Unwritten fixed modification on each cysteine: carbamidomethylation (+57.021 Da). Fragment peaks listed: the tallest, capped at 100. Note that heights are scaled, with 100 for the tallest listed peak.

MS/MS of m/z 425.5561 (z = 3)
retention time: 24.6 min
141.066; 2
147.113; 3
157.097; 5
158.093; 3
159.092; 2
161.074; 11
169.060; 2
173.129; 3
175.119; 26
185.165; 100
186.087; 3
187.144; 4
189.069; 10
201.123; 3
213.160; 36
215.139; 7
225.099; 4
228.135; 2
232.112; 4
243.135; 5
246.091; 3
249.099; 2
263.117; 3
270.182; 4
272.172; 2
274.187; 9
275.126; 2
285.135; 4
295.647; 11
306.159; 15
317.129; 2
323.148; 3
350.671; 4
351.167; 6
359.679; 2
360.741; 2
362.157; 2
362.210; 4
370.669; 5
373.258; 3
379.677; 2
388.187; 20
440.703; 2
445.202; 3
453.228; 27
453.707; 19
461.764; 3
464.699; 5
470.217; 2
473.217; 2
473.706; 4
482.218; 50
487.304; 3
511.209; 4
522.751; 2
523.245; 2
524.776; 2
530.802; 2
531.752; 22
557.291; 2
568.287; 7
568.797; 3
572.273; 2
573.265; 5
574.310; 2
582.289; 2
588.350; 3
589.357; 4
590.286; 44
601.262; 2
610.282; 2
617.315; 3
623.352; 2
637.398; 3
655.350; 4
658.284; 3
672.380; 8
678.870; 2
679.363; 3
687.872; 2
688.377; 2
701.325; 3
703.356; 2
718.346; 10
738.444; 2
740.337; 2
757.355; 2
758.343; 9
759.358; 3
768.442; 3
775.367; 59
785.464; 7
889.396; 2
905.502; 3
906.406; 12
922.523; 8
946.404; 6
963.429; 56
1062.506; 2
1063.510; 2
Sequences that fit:
  VLVGMGQHFMR, secure
PTMs: none; Chemical formula: C56H91N17O13S2; Calculated mass: 1273.6424 Da; Bonds covered: 9 of 10; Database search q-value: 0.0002; Measured neutral mass: 1273.646 Da
Peak annotations: 175.119 [y1]; 306.159 [y2]; 453.228 [y3]; 590.286 [y4]; 295.647 [y4(2+)]; 718.346 [y5]; 359.679 [y5(2+)]; 775.367 [y6]; 388.187 [y6(2+)]; 906.406 [y7]; 453.707 [y7(2+)]; 963.429 [y8]; 482.218 [y8(2+)]; 1062.506 [y9]; 531.752 [y9(2+)]; 213.160 [b2]; 158.093 [y1-NH3]; 572.273 [y4-H2O]; 573.265 [y4-NH3]; 701.325 [y5-NH3]; 351.167 [y5-NH3(2+)]; 758.343 [y6-NH3]; 379.677 [y6-NH3(2+)]; 946.404 [y8-NH3]; 473.706 [y8-NH3(2+)]; 185.165 [a2]; 157.097 [int. VG]; 161.074 [int. GM-CO]; 186.087 [int. GQ]; 189.069 [int. GM]; 246.091 [int. GMG]; 270.182 [int. LVG]; 285.135 [int. HF]; 317.129 [int. MGQ]; 323.148 [int. GQH]; 470.217 [int. GQHF]; 1063.510 [y9 13C]
Likely also present: LVLEVSHHLGQNVVR/4 at m/z 425.75, with 274.187 [y2]; 373.258 [y3]; 672.380 [y6]; 785.464 [y7]; 922.523 [y8]

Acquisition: Organism: Arabidopsis thaliana. Sample details: strain: Columbia-0; material: germinating seeds; genotype: wild type; extract: total protein, chloroform/methanol precipitation, tryptic digest. Proteins were proteolysed with trypsin. Mass spectrometer Q Exactive HF, fragmentation HCD.